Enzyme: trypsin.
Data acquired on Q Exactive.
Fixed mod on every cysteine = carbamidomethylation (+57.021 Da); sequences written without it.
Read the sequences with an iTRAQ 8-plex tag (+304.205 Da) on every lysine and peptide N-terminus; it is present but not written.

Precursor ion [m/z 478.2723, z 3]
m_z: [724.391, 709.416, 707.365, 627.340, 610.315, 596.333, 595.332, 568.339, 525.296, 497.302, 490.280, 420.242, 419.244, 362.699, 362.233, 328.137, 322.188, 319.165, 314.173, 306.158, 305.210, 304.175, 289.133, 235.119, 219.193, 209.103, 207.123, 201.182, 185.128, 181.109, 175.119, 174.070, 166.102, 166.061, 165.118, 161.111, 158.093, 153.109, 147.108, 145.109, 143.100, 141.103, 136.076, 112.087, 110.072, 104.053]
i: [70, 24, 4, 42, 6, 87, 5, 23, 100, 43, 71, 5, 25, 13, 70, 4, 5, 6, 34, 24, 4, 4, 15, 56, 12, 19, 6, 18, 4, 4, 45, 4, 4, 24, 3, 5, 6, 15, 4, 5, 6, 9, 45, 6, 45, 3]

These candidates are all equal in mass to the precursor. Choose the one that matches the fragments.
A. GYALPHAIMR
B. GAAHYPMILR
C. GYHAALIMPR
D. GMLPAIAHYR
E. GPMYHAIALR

(A)

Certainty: 99%
Annotated peaks: 104.053 is Imm-M, 110.072 is Imm-H, 112.087 is Imm-R-NH3, 136.076 is Imm-Y, 158.093 is y(1)-NH3, 175.119 is y(1), 181.109 is int(HA-CO), 185.128 is int(AL), 207.123 is int(PH-CO), 209.103 is int(HA), 235.119 is int(PH), 289.133 is y(2)-NH3, 305.210 is whole tag, 306.158 is y(2), 314.173 is y(5)²⁺, 322.188 is int(HAI), 362.233 is b(1), 362.699 is y(6)²⁺, 419.244 is y(3), 490.280 is y(4), 497.302 is a(2), 525.296 is b(2), 568.339 is a(3), 596.333 is b(3), 610.315 is y(5)-NH3, 627.340 is y(5), 707.365 is y(6)-NH3, 709.416 is b(4), 724.391 is y(6)